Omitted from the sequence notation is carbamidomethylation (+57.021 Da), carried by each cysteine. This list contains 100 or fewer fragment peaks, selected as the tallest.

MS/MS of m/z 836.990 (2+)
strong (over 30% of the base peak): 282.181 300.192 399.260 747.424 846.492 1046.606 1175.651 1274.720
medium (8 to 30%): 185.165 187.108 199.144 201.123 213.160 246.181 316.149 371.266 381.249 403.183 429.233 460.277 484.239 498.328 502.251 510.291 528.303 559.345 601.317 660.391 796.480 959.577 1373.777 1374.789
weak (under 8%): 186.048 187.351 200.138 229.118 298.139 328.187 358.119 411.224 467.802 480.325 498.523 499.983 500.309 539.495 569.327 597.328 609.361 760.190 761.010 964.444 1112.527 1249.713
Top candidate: VSLVVESLVSTVDVVK (99%)
PTMs: none | Bonds covered: 12 of 15 | Organism: Chaetomium thermophilum | Measured neutral mass: 1671.965 Da | Residues the ladder does not order: V1-S2, D13-V14, V15-K16
Annotation: 282.181 -> b3-H2O, 300.192 -> b3, 1274.720 -> y12, 1175.651 -> y11, 846.492 -> y8, 747.424 -> y7, 1046.606 -> y10, 399.260 -> b4, 371.266 -> a4, 959.577 -> y9, 381.249 -> b4-H2O, 201.123 -> SL internal, 460.277 -> y4, 429.233 -> VESL internal, 187.108 -> b2, 660.391 -> y6, 403.183 -> STVD internal, 1374.789 -> y13 M+1, 1373.777 -> y13, 246.181 -> y2, 213.160 -> LV internal, 316.149 -> VES internal, 185.165 -> LV-CO internal, 559.345 -> y5, 498.328 -> b5, 199.144 -> VV internal, 229.118 -> VE internal, 328.187 -> VVE internal, 298.139 -> VES-H2O internal, 609.361 -> b6-H2O

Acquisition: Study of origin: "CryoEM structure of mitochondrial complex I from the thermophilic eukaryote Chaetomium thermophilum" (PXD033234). Material from Thermochaetoides thermophila was analysed. Sample conditions: material: purified mitochondrial complex I. Digestion: trypsin. Acquisition details: instrument Orbitrap Fusion Lumos, fragmentation HCD.